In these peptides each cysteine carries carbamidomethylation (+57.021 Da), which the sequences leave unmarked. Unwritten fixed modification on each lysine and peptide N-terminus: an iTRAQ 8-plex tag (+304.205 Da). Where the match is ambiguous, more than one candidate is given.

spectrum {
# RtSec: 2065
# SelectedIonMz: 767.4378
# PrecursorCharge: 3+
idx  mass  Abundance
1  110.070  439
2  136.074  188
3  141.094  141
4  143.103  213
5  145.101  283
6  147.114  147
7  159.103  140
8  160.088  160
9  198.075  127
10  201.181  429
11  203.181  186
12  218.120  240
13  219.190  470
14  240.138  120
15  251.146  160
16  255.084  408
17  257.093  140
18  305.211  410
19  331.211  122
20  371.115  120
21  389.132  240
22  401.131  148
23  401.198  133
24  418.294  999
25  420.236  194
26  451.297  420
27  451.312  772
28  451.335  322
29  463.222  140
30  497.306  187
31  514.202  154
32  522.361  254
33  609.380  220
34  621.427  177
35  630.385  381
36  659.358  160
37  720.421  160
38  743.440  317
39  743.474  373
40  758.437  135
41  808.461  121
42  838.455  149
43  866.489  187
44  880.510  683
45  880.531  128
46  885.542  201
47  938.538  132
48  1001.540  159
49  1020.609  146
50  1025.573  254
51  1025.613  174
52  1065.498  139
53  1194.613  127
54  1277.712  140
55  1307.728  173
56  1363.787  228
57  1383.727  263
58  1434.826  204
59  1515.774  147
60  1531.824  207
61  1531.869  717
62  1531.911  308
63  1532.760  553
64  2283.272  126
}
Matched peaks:
110.070  imm(H)
305.211  tag ion
418.294  b1
451.312  y1
497.306  b6++
522.361  y2
609.380  y3
630.385  b3
720.421  y4-NH3
743.474  b4
866.489  y5
880.510  b5
1194.613  y8
1307.728  y9
1363.787  b9
1434.826  b10
First choice: IPDLHLLEQAEQSAK (99%)
Calculated monoisotopic mass: 2299.2997 Da | Error: -3.5 ppm | Share of listed intensity explained: 36% | Cleavages seen: 11 of 14 | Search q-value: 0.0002 | Stretches of unproven order: P2-D3, E8-Q9, E11-Q12

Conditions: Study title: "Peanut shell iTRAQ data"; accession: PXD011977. The sample material stems from Arachis hypogaea. Enzyme used for proteolysis: trypsin. Recorded on TripleTOF 5600.